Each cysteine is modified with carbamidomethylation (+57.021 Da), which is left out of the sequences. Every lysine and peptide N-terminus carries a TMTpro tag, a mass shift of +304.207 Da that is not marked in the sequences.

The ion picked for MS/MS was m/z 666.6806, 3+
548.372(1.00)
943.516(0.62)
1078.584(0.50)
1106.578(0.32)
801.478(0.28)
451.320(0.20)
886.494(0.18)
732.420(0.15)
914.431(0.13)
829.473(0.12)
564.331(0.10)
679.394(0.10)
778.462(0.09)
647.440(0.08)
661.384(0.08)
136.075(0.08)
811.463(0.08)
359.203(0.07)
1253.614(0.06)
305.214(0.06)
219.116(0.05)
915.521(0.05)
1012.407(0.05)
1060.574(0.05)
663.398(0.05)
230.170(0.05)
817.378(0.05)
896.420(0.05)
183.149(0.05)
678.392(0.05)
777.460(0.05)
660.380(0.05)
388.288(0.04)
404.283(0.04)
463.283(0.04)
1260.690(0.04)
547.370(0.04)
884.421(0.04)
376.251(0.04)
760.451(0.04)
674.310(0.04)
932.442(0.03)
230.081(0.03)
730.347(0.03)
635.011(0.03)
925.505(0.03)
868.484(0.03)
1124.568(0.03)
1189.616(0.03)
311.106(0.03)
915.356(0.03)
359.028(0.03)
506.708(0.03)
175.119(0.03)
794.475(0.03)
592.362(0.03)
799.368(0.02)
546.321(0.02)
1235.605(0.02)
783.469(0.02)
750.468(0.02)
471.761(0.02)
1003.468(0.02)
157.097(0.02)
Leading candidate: ASTVS[+79.9663]PGGYM[+15.9949]VPK
Certainty: 99%
Also possible: n/a
PTMs: phosphorylation on S5 and oxidation on M10 | Formula: C73[13C]14H143N16[15N]4O28PS | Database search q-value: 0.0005 | Measured neutral mass: 1997.020 Da | Order taken from the database: S5-Y9
Peak assignments: imm. Y = 136.075 | cleaved tag = 305.214 | internal-YM[+15.9949] = 311.106 | b_1 = 376.251 | y_1 = 451.320 | b_2 = 463.283 | b_3-H2O = 546.321 | y_2 = 548.372 | b_3 = 564.331 | y_3 = 647.440 | b_4 = 663.398 | b_5-H3PO4 = 732.420 | y_4 = 794.475 | b_6-H3PO4 = 829.473 | b_7-H3PO4 = 886.494 | b_8-H3PO4 = 943.516 | b_9-H3PO4 = 1106.578 | b_10-H3PO4 = 1253.614

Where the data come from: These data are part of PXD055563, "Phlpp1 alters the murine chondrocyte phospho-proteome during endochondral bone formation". The analysed material came from Mus musculus. The sample was digested using trypsin. Tandem mass spectra were obtained on Orbitrap Fusion Lumos.